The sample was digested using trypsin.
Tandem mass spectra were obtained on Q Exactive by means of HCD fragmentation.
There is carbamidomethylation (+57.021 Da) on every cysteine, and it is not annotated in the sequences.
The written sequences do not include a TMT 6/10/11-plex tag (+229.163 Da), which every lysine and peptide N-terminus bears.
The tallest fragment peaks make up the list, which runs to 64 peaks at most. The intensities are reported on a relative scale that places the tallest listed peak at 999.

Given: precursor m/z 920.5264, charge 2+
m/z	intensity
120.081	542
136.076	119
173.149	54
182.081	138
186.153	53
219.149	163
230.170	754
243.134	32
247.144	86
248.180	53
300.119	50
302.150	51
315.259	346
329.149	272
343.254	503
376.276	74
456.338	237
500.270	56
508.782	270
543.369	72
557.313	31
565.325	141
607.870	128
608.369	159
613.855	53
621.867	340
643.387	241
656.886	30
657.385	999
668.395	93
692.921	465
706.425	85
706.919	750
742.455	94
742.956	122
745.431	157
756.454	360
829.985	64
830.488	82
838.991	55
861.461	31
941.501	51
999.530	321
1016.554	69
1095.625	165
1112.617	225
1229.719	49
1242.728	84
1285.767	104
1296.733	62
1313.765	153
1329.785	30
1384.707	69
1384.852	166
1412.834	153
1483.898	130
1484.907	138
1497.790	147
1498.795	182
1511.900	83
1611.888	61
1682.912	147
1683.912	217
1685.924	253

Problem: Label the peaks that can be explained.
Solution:
mz,ion
120.08,F immonium
136.08,Y immonium
182.08,y1
219.15,int. VF-CO
230.17,whole tag
247.14,int. VF
315.26,a1
329.15,y2
343.25,b1
456.34,b2
500.27,b7-NH3(2+)
508.78,b7(2+)
543.37,b3
565.33,b8(2+)
621.87,b9(2+)
657.39,b10(2+)
706.92,b11(2+)
745.43,b5
756.45,b12(2+)
829.99,b13(2+)
830.49,b13(2+) M+1
999.53,b7-NH3
1016.55,b7
1095.63,y9
1112.62,b8-NH3
1242.73,b9
1285.77,a10
1296.73,b10-NH3
1313.77,b10
1384.71,y12
1412.83,b11
1483.90,a12
1484.91,a12 M+1
1497.79,y13
1498.80,y13 M+1
1511.90,b12

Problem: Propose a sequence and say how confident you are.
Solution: IISSDRDLLAVVFY (very strong, 99%)

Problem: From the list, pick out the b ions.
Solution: b1, b2, b3, b5, b7, b8, b9, b10, b11, b12 and b13.

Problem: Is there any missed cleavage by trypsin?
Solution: 1 altogether: after R6.